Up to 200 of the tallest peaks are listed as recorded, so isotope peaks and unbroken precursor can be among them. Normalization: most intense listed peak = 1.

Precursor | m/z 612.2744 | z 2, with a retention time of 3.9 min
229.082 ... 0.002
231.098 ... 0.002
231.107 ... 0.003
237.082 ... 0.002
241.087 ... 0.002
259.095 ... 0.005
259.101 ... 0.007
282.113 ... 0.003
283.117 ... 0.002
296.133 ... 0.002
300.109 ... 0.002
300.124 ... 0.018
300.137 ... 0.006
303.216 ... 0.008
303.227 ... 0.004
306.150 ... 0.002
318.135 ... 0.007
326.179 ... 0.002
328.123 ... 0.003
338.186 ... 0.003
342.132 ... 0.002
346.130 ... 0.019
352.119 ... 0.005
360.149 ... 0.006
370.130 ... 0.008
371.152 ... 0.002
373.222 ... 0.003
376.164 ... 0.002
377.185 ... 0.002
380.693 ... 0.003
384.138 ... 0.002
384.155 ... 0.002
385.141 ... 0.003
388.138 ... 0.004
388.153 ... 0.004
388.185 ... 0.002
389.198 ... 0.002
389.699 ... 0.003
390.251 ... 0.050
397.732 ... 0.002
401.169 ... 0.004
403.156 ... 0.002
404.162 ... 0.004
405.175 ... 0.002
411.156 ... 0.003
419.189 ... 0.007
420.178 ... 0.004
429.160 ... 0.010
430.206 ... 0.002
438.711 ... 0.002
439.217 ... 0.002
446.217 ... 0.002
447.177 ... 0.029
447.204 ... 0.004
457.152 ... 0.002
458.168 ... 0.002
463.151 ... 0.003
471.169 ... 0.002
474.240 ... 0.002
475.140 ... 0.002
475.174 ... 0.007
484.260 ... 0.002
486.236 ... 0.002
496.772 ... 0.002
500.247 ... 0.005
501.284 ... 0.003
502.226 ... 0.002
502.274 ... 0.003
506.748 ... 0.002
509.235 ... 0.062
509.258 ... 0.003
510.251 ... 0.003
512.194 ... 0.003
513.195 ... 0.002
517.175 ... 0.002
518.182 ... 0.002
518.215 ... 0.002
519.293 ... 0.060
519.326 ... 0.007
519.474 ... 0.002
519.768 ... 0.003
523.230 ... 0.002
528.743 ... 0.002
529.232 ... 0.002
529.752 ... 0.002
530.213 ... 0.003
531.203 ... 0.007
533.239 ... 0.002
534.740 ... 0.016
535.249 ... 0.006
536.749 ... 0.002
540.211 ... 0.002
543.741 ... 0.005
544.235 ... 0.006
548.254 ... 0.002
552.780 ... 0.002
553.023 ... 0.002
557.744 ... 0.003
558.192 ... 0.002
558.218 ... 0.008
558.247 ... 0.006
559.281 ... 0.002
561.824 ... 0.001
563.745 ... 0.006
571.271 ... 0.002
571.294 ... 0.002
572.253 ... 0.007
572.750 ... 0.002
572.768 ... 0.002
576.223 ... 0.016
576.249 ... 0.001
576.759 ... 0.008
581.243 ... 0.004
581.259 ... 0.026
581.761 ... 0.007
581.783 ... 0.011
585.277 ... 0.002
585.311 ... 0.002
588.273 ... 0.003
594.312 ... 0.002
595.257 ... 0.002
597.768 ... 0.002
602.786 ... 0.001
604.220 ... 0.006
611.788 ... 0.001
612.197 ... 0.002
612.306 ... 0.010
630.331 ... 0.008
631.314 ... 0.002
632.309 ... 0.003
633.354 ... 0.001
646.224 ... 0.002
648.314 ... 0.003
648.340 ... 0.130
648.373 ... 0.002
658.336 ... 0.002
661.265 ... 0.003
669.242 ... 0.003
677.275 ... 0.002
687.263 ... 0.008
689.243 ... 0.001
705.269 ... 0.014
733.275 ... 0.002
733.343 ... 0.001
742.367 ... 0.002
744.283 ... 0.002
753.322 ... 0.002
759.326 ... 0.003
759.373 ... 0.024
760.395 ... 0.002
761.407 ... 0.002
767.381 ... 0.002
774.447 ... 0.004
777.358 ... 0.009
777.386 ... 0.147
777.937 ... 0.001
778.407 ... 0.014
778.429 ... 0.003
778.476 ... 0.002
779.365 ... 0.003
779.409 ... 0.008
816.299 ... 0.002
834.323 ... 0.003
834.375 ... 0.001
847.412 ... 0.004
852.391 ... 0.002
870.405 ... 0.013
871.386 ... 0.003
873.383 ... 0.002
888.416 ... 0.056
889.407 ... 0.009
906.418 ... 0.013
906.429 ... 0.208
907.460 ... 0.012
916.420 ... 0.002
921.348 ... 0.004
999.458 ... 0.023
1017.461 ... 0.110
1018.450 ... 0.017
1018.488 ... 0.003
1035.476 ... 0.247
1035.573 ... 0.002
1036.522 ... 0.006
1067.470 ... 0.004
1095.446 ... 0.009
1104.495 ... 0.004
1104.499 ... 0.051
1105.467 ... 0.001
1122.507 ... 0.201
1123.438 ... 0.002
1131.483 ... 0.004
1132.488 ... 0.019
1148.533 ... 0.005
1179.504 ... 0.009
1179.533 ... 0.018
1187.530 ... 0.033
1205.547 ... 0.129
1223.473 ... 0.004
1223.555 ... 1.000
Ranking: {"TSEEEEESKR": "firm, 99%"}
Modifications: none; Calculated monoisotopic mass: 1222.5313 Da; Matched intensity: 71%; Order taken from the database: K9-R10
Peaks accounted for: int(EE-H2O) 241.087, int(EE) 259.095, b3-H2O 300.124, y2 303.216, b3 318.135, int(SEE) 346.130, int(EEE-H2O) 370.130, y3-NH3 373.222, int(EEE) 388.138, y6++ 389.198, y3 390.251, b4 447.177, int(SEEE) 475.174, y4-H2O 501.284, y4-NH3 502.274, y8-H2O++ 509.235, y4 519.293, b5-H2O 558.218, b5 576.223, y5-H2O 630.331, y5-NH3 631.314, y5 648.340, a6 677.275, b6-H2O 687.263, b6 705.269, y6-H2O 759.373, y6 777.386, b7-H2O 816.299, y7-H2O 888.416, y7-NH3 889.407, y7 906.418, b8 921.348, y8-H2O 1017.461, y8-NH3 1018.450, y8 1035.476, y9-H2O 1104.499, y9-NH3 1105.467, y9 1122.507, prec 1223.555

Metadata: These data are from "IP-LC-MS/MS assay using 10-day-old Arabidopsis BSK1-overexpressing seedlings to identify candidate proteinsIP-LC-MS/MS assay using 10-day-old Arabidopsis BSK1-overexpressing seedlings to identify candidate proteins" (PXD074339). Organism of origin: Arabidopsis thaliana. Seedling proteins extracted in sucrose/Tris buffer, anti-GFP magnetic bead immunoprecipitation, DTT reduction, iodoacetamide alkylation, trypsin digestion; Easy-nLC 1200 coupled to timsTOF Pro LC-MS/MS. Sample details: material: seedlings; time: 10 days; extract: anti-GFP immunoprecipitation. Protease used: trypsin. Precursors were fragmented using CID; instrument: timsTOF Pro.